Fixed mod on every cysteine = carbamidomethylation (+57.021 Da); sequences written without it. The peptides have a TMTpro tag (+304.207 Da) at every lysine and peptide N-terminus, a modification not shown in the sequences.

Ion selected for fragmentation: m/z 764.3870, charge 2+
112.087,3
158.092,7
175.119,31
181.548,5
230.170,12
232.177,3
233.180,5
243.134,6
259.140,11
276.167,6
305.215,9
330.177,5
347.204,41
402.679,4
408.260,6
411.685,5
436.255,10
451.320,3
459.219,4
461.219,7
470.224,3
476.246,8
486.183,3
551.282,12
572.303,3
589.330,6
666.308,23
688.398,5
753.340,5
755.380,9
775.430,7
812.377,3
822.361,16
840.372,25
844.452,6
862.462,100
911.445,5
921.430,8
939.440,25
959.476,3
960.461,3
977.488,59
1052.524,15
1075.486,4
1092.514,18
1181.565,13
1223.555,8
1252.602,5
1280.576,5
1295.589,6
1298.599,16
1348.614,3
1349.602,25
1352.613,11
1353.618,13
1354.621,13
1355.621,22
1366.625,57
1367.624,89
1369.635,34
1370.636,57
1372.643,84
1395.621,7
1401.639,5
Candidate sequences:
- MDDSSVLEATR (very strong, 99%)
Chemical formula: C56[13C]7H107N15[15N]2O24S
Monoisotopic mass: 1526.7571 Da
Error: +1.5 ppm
Share of listed intensity explained: 51%
Bond coverage: 10 of 10
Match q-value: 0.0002
Protein match: Isoform 2 of PALM2-AKAP2 fusion protein (Pakap, O54931-2)
Position in protein: 844-854
Protein's organism: Mus musculus
Residues the ladder does not order: none
Assigned peaks: 175.119 = y(1) +R, 276.167 = y(2) +T, 347.204 = y(3) +A, 476.246 = y(4) +E, 589.330 = y(5) +L, 688.398 = y(6) +V, 775.430 = y(7) +S, 862.462 = y(8) +S, 977.488 = y(9) +D, 1092.514 = y(10) +D, 436.255 = b(1) +M, 551.282 = b(2) +D, 666.308 = b(3) +D, 753.340 = b(4) +S, 840.372 = b(5) +S, 939.440 = b(6) +V, 1052.524 = b(7) +L, 1181.565 = b(8) +E, 1252.602 = b(9) +A, 158.092 = y(1)-NH3, 259.140 = y(2)-NH3, 330.177 = y(3)-NH3, 459.219 = y(4)-NH3, 572.303 = y(5)-NH3, 844.452 = y(8)-H2O, 959.476 = y(9)-H2O, 960.461 = y(9)-NH3, 1075.486 = y(10)-NH3, 822.361 = b(5)-H2O, 921.430 = b(6)-H2O, 408.260 = a(1), 812.377 = a(5), 911.445 = a(6), 755.380 = prec-H2O²⁺, 243.134 = internal LE, 112.087 = imm R-NH3, 305.215 = whole tag

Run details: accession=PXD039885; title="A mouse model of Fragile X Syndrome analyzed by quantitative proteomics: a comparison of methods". The sample analysed here came from Mus musculus. Experimental condition: material: cerebellum; tmt mix: wild type and Fmr1 knockout. Peptides were generated by digestion with trypsin. The measurements used Orbitrap Eclipse as the mass spectrometer and HCD for fragmentation.